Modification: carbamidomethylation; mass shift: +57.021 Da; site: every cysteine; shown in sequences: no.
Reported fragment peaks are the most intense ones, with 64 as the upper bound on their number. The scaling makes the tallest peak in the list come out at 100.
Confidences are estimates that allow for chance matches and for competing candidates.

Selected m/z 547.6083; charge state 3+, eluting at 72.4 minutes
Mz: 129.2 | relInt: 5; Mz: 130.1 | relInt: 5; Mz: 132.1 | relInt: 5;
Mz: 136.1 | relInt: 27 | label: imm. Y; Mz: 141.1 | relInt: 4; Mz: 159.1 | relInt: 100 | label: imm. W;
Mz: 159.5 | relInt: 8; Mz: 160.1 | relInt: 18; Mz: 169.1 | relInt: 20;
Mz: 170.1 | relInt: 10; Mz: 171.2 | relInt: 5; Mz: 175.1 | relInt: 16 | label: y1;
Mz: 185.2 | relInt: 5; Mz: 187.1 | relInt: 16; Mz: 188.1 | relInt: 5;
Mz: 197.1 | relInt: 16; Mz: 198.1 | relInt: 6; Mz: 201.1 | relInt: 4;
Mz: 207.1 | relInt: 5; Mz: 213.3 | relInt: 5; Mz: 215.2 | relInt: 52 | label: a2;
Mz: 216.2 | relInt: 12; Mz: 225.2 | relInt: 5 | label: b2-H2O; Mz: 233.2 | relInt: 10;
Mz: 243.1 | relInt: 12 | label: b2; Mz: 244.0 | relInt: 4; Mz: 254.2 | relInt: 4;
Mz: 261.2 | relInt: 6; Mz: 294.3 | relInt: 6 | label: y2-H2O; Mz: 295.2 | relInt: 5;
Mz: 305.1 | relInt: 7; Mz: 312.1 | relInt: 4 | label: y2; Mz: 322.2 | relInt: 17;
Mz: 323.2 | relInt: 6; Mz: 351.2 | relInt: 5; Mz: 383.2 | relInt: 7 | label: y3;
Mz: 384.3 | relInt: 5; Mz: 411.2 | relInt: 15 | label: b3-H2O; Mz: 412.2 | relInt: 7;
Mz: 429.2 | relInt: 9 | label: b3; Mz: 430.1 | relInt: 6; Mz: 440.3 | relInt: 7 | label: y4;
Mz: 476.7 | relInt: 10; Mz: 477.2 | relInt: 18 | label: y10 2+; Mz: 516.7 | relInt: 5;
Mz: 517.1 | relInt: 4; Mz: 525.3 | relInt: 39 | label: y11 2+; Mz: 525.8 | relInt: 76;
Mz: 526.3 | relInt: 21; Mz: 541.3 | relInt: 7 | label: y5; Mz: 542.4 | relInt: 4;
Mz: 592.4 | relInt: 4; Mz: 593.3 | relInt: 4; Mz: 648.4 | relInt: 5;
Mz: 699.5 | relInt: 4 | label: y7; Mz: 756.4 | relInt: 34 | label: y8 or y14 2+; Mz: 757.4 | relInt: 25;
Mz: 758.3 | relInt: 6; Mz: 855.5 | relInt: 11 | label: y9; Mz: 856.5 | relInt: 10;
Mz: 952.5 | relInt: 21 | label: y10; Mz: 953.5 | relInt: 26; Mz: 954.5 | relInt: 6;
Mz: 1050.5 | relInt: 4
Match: ELWYPPVGGTTGAHR
Match confidence: 0.99
Other contenders: none in contention
Modifications: none
Molecular formula: C75H109N21O21
Monoisotopic mass: 1639.8107 Da
Precursor error: -4.6 ppm
Explained intensity: 47%
Bonds covered: 11 of 14
Species: Prymnesium parvum
Observed mass: 1639.803 Da

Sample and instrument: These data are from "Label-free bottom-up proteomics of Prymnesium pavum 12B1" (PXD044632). The sample derives from Prymnesium parvum. Experimental condition: strain: 12B1; material: lyophilized cell pellet; extract: tryptic peptides (urea/SDS lysate). Protein digestion was performed with trypsin. Setup: Orbitrap Fusion, HCD. Expect fragment mass errors of up to 0.5 m/z.